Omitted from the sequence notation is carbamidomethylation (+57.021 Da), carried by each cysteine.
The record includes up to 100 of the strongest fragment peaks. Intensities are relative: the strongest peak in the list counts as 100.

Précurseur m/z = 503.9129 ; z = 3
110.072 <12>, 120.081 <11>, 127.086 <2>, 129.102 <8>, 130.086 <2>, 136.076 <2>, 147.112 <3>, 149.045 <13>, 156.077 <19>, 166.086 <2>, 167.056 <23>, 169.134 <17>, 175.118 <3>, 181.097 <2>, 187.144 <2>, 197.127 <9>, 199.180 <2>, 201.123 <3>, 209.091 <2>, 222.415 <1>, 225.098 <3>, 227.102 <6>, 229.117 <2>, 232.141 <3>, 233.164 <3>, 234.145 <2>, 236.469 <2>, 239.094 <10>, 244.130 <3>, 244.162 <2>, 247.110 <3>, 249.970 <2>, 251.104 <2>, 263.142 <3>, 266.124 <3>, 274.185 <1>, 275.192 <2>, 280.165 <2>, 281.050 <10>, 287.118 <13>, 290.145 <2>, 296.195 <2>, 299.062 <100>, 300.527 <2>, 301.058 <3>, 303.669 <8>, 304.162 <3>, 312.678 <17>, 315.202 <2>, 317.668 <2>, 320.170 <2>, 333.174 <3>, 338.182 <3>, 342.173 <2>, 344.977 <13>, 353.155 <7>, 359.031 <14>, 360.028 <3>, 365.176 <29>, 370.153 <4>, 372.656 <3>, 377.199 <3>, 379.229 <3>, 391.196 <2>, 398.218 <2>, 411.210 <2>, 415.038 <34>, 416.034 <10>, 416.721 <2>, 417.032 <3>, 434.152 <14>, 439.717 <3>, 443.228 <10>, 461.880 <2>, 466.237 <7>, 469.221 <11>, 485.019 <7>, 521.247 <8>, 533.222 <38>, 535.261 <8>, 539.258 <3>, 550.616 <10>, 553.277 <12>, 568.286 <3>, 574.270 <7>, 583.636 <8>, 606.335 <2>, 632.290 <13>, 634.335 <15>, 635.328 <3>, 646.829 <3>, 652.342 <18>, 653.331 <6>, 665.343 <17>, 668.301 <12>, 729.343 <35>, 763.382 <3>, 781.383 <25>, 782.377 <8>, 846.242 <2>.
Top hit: ISHQSVEPVVM(ox)MH - strong, 95%
Calculated monoisotopic mass: 1508.7116 Da
Share of listed intensity explained: 40%
Cleavages seen: 11 of 12
Protein match: Large proline-rich protein BAG6 (BAG6, P46379)
Species: Homo sapiens
Neutral mass: 1508.717 Da
Order not shown by the fragments: I1-S2
Peak assignments: {"156.077": "y1", "287.118": "y2", "434.152": "y3", "533.222": "y4", "632.290": "y5", "729.343": "y6", "365.176": "y6^2", "201.123": "b2", "338.182": "b3", "466.237": "b4", "553.277": "b5", "652.342": "b6", "781.383": "b7", "391.196": "b7^2", "439.717": "b8^2", "370.153": "y3-CH4SO", "469.221": "y4-CH4SO", "665.343": "y6-CH4SO", "333.174": "y6-CH4SO^2", "320.170": "b3-H2O", "535.261": "b5-H2O", "634.335": "b6-H2O", "317.668": "b6-H2O^2", "763.382": "b7-H2O", "296.195": "internal PVV", "353.155": "internal SHQ", "574.270": "internal PVVM(ox)M", "110.072": "immonium H"}

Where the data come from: Sample origin: Homo sapiens. Precursor fragmentation: HCD.